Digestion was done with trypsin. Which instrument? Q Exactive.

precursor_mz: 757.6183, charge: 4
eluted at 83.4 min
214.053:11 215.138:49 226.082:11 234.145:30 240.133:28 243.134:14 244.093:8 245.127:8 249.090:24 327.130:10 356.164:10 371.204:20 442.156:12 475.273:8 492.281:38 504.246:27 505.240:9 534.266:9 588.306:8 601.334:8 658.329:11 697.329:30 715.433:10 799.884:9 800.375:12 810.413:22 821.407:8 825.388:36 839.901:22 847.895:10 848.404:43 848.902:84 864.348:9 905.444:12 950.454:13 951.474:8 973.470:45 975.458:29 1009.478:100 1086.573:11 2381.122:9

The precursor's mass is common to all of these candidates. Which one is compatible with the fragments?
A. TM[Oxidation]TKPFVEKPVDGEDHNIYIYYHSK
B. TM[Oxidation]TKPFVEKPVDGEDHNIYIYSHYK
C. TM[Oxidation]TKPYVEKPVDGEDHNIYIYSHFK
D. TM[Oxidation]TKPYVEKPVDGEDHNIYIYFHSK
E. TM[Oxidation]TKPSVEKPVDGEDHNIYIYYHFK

TM[Oxidation]TKPFVEKPVDGEDHNIYIYYHSK, choice A. Matched ions (b and y): 12 for A, 10 for B, 1 for C, 3 for D and 1 for E.

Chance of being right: 99%
Assigned peaks: 234.145 -> y2 | 249.090 -> b2 | 371.204 -> y3 | 534.266 -> y4 | 588.306 -> b10^2 | 601.334 -> PFVEK internal | 697.329 -> y5 | 810.413 -> y6 | 821.407 -> b7 | 905.444 -> b16-18^2 | 950.454 -> b8 | 973.470 -> y7 | 975.458 -> y16^2 | 1086.573 -> y8